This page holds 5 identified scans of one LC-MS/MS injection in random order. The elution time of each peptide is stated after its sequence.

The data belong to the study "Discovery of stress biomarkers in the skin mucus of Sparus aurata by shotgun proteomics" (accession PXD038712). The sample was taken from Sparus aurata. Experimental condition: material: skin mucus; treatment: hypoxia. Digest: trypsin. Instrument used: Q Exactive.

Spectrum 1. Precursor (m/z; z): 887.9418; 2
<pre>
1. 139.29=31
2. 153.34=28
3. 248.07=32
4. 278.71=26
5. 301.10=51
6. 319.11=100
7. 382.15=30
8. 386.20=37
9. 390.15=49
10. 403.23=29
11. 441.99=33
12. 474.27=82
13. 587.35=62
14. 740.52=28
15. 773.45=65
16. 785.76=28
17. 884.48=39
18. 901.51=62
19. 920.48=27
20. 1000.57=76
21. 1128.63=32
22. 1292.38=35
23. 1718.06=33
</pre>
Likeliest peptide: C(cam)SAAEQQVQSVLAQQK (99%)
Explained peaks:
319.11,b3
474.27,y4
1000.57,y9
773.45,y7
587.35,y5
901.51,y8
301.10,b3-H2O
390.15,b4
884.48,y8-NH3
386.20,y3-NH3
1128.63,y10
248.07,b2
403.23,y3
RT (min): 67.3

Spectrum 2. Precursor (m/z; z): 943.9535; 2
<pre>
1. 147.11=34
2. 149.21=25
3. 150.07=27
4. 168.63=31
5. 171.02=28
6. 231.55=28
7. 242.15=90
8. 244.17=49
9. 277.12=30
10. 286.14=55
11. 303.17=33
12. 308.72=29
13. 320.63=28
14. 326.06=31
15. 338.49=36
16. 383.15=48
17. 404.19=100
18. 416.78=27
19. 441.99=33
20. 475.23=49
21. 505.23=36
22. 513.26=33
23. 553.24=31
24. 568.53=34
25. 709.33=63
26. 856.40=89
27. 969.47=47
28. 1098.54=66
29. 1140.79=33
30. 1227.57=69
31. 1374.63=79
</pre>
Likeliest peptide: GDLQVFEELFSFAC(cam)PK (99%)
Explained peaks:
404.19,y3
242.15,int. LQ
856.40,y7
1374.63,y11
1227.57,y10
1098.54,y9
709.33,y6
286.14,b3
244.17,y2
475.23,y4
969.47,y8
505.23,int. VFEE
147.11,y1
513.26,b5
277.12,int. FE
RT (min): 148.4

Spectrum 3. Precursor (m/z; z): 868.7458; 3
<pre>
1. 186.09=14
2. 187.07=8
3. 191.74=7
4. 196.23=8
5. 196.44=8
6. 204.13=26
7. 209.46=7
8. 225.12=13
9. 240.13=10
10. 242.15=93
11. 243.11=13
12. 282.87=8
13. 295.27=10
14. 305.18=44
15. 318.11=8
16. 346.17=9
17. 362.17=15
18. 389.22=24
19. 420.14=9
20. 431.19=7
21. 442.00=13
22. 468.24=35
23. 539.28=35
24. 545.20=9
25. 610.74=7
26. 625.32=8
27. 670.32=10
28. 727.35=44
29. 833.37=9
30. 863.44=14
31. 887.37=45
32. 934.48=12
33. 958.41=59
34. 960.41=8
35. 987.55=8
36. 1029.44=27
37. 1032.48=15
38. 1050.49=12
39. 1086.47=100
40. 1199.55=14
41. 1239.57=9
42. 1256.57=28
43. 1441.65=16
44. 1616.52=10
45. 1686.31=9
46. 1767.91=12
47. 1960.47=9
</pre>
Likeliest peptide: LQFVDMATGSLGQGLGAAC(cam)GMAYTGK (99%)
Explained peaks:
1086.47,y11
242.15,b2
958.41,y9
887.37,y8
727.35,y7
305.18,y3
468.24,y4
539.28,y5
1256.57,y13
1029.44,y10
204.13,y2
389.22,b3
1441.65,y15
1032.48,b10-H2O
362.17,int. FVD
186.09,int. GQ
1199.55,y12
225.12,b2-NH3
243.11,int. GQG
1050.49,b10
670.32,y6
420.14,int. AC(cam)GM
318.11,int. DMA
RT (min): 136.0

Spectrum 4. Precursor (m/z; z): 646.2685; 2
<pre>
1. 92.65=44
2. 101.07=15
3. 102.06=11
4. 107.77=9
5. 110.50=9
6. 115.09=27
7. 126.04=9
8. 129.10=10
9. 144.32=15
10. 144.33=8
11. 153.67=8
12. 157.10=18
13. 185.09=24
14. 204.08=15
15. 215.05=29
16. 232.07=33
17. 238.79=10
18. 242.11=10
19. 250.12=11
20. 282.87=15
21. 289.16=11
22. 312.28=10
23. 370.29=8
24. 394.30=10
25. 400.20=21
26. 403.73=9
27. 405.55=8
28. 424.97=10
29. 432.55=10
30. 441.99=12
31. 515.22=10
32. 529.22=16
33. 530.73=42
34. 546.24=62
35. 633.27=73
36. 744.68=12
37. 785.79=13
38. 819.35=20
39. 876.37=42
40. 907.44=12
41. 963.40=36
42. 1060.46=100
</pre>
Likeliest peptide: AC(cam)PSGWSPC(cam)GGR (99%)
Explained peaks:
1060.46,y10
633.27,y6
546.24,y5
876.37,y8
530.73,y10++
963.40,y9
232.07,b2
185.09,int. PS
819.35,y7
157.10,int. PS-CO
529.22,y5-NH3
204.08,a2
289.16,y3
242.11,int. PSG
515.22,int. PSGWS
RT (min): 33.6

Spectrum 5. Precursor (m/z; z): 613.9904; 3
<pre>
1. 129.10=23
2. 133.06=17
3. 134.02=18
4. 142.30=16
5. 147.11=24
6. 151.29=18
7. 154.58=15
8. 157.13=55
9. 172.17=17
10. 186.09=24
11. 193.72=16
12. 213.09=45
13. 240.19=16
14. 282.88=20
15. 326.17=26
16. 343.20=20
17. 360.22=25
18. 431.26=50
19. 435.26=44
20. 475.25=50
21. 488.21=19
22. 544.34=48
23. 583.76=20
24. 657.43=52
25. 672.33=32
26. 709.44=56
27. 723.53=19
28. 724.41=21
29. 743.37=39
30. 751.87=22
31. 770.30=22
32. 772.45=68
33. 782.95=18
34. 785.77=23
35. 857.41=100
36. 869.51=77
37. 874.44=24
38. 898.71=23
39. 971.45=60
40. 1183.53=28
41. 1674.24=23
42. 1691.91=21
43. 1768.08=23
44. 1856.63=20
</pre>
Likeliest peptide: AISREDANNPDILANVK (99%)
Explained peaks:
857.41,b8
869.51,y8
772.45,y7
971.45,b9
157.13,a2
657.43,y6
431.26,y4
544.34,y5
213.09,int. PD
435.26,y8++
743.37,b7
672.33,b6
1183.53,b11
326.17,int. PDI
360.22,y3
147.11,y1
186.09,int. AN
129.10,y1-H2O
343.20,y3-NH3
583.76,b11-NH3++
488.21,int. SRED
RT (min): 54.0